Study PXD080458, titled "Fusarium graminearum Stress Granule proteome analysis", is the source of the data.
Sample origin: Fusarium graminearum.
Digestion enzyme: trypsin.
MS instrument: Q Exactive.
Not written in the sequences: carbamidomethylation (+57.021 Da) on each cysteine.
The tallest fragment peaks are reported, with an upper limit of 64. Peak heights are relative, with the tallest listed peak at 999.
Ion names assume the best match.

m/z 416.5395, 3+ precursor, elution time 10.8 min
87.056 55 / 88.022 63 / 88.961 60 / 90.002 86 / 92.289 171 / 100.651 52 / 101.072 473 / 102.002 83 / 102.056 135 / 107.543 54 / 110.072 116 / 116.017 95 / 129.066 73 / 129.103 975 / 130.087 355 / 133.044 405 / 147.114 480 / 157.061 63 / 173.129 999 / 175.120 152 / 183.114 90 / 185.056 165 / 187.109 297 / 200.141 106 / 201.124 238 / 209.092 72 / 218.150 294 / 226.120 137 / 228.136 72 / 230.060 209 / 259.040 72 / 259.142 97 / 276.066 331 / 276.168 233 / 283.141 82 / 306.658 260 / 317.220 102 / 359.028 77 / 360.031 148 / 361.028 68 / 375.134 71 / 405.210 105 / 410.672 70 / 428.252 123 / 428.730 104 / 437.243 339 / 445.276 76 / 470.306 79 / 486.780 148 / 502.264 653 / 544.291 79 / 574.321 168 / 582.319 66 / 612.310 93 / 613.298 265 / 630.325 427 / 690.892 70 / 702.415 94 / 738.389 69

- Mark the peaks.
  87.056 = N immonium; 101.072 = Q immonium; 102.056 = E immonium; 129.103 = y1-H2O; 130.087 = y1-NH3; 133.044 = a1; 147.114 = y1; 200.141 = y2-H2O; 201.124 = y2-NH3; 218.150 = y2; 276.066 = b2; 317.220 = y3; 375.134 = b3; 428.252 = y4-NH3; 428.730 = y8-NH3^2; 437.243 = y8^2; 445.276 = y4; 486.780 = y9^2; 544.291 = y10^2; 574.321 = y5; 702.415 = y6

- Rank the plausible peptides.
  CDVGNKEQVAK
Conf.: 0.99
Alternatives: nothing close

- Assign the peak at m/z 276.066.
  Peak m/z 276.066 -> b2: the first 2 residues (CD), charge 1+.

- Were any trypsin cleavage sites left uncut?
  1 found, after K6.